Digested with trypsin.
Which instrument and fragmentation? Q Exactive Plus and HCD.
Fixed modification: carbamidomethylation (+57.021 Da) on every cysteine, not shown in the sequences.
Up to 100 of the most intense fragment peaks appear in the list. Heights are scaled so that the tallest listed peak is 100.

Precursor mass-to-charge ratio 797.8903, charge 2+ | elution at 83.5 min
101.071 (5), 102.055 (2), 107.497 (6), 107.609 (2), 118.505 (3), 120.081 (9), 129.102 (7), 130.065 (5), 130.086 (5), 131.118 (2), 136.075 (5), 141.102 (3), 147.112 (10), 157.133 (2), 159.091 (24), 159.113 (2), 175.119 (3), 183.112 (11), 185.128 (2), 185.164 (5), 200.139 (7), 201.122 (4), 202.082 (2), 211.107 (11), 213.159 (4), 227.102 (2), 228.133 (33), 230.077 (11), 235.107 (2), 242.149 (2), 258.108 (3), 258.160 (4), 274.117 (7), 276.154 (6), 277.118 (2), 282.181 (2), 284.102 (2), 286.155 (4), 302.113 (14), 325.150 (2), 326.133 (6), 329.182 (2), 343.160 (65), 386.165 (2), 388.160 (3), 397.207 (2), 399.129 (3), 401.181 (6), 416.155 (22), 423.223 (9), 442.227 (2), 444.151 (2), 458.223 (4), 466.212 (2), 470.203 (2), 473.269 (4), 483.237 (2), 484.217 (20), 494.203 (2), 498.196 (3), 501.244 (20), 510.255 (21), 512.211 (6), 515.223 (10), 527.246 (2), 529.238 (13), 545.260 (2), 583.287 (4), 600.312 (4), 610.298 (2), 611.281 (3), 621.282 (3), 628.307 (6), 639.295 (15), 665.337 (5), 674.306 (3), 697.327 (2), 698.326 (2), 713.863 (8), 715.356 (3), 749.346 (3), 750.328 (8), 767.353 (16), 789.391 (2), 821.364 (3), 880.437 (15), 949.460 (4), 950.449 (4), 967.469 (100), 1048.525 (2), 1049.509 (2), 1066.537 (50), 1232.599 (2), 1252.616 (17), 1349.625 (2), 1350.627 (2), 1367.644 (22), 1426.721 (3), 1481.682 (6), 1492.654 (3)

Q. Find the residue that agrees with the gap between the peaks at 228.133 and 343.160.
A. The gap comes to 115.027. The residue that fits is aspartate (D), residue mass 115.027.

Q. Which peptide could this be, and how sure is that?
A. INDWVSLQESFEK
Reliability: secure, 99%
Also possible: none close

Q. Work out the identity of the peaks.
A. y8 967.469 | b3 343.160 | y9 1066.537 | b2 228.133 | Imm-W 159.091 | y11 1367.644 | int NDW 416.155 | y4 510.255 | a4 501.244 | y10 1252.616 | y6 767.353 | y7 880.437 | y5 639.295 | int DW 302.113 | b4 529.238 | int SL-H2O 183.112 | int ND 230.077 | b2-NH3 211.107 | y1 147.112 | int NDWV 515.223 | Imm-F 120.081 | y3 423.223 | y6-NH3 750.328 | a2 200.139 | int DW-CO 274.117 | y1-H2O 129.102 | int DWV 401.181 | y2 276.154 | y12 1481.682 | b4-NH3 512.211 | b3-NH3 326.133 | b5 628.307 | y1-NH3 130.086 | Imm-Q 101.071 | y8-H2O 949.460 | int WV-CO 258.160 | int SL 201.122 | int WV 286.155 | a5 600.312 | int SLQE 458.223 | y8-NH3 950.449 | int QE 258.108 | y5-H2O 621.282 | y6-H2O 749.346 | b5-NH3 611.281 | y9-NH3 1049.509 | b3-H2O 325.150 | y9-H2O 1048.525 | Imm-E 102.055 | int SLQ 329.182 | int SF 235.107 | int FE 277.118 | y11-NH3 1350.627 | int LQ 242.149 | y11-H2O 1349.625 | b5-H2O 610.298 | b6-H2O 697.327 | int ND-CO 202.082